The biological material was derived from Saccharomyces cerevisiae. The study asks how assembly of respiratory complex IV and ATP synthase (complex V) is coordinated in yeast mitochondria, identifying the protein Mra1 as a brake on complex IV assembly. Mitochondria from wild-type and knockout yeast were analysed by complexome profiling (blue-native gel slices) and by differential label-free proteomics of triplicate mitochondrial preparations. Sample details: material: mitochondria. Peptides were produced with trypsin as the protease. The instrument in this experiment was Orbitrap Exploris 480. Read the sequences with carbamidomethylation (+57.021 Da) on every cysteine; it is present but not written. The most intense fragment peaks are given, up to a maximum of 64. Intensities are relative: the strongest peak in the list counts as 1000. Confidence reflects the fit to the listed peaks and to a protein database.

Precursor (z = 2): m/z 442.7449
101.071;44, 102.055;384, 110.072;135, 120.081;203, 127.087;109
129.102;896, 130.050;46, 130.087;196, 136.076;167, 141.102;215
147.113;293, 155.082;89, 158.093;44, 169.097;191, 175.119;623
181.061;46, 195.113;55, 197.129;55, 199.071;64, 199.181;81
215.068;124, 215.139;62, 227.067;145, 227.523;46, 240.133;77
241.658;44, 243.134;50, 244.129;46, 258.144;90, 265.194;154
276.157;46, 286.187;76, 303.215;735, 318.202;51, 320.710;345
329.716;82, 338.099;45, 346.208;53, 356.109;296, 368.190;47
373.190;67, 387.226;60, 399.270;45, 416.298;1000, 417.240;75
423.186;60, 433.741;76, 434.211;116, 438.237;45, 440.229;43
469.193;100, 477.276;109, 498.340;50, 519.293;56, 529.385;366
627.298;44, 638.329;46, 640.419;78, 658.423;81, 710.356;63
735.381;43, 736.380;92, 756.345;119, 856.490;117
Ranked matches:
* (-17.03)-QDELIKR (99%)
Elemental formula: C38H65N11O13; Error: -1.2 ppm; Intensity explained: 52%; Bonds covered: 6 of 6; Protein: Large ribosomal subunit protein uL2m (RML2, P32611); Location: 76-82; Organism: Saccharomyces cerevisiae; Residues whose order the peaks leave open: none
Peak labels:
101.071;44 (immonium Q), 102.055;384 (immonium E), 110.072;135 (?), 120.081;203 (?), 127.087;109 (?)
129.102;896 (?), 130.050;46 (?), 130.087;196 (?), 136.076;167 (?), 141.102;215 (?)
147.113;293 (?), 155.082;89 (?), 158.093;44 (y1-17), 169.097;191 (?), 175.119;623 (y1)
181.061;46 (?), 195.113;55 (?), 197.129;55 (?), 199.071;64 (a2), 199.181;81 (?)
215.068;124 (?), 215.139;62 (int EL-28), 227.067;145 (b2), 227.523;46 (?), 240.133;77 (?)
241.658;44 (?), 243.134;50 (int EL), 244.129;46 (?), 258.144;90 (?), 265.194;154 (y4^2)
276.157;46 (?), 286.187;76 (y2-17), 303.215;735 (y2), 318.202;51 (?), 320.710;345 (y5-18^2)
329.716;82 (y5^2), 338.099;45 (b3-18), 346.208;53 (?), 356.109;296 (b3), 368.190;47 (?)
373.190;67 (?), 387.226;60 (y6^2), 399.270;45 (y3-17), 416.298;1000 (y3), 417.240;75 (?)
423.186;60 (?), 433.741;76 (prec-18^2), 434.211;116 (?), 438.237;45 (?), 440.229;43 (?)
469.193;100 (b4), 477.276;109 (?), 498.340;50 (?), 519.293;56 (?), 529.385;366 (y4)
627.298;44 (?), 638.329;46 (?), 640.419;78 (y5-18), 658.423;81 (y5), 710.356;63 (?)
735.381;43 (?), 736.380;92 (?), 756.345;119 (?), 856.490;117 (?)